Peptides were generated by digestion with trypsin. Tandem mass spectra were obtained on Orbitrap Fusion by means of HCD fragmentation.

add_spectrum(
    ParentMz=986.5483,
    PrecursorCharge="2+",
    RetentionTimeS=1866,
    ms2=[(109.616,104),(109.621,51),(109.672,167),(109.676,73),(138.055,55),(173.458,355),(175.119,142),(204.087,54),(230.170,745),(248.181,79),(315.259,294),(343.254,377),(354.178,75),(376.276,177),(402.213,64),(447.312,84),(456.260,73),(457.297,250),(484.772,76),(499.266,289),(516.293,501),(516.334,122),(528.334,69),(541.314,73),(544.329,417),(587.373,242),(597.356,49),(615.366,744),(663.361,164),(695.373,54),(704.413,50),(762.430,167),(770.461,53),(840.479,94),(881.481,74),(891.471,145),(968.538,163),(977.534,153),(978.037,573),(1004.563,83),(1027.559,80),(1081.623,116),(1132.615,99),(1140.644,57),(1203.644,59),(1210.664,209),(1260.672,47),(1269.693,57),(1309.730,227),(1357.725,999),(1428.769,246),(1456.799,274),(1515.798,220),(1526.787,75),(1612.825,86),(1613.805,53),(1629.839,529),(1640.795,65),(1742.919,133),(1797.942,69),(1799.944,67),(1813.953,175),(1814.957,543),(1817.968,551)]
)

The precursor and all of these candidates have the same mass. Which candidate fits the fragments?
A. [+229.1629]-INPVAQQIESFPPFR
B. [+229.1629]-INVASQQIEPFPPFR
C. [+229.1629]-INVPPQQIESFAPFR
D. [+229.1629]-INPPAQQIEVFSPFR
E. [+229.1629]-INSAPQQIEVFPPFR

E

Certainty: almost certain
Labelled peaks:
175.119: y1
516.293: y4
663.361: y5
762.430: y6
891.471: y7
1004.563: y8
1132.615: y9
1260.672: y10
1357.725: y11
1428.769: y12
1515.798: y13
1629.839: y14
343.254: b1
457.297: b2
544.329: b3
615.366: b4
840.479: b6
968.538: b7
1081.623: b8
1210.664: b9
1309.730: b10
1456.799: b11
402.213: y3-NH3
499.266: y4-NH3
1612.825: y14-NH3
597.356: b4-H2O
315.259: a1
516.334: a3
587.373: a4
977.534: prec-H2O^2
978.037: prec-NH3^2
354.178: internal PQQ
695.373: internal PQQIEV
230.170: cleaved tag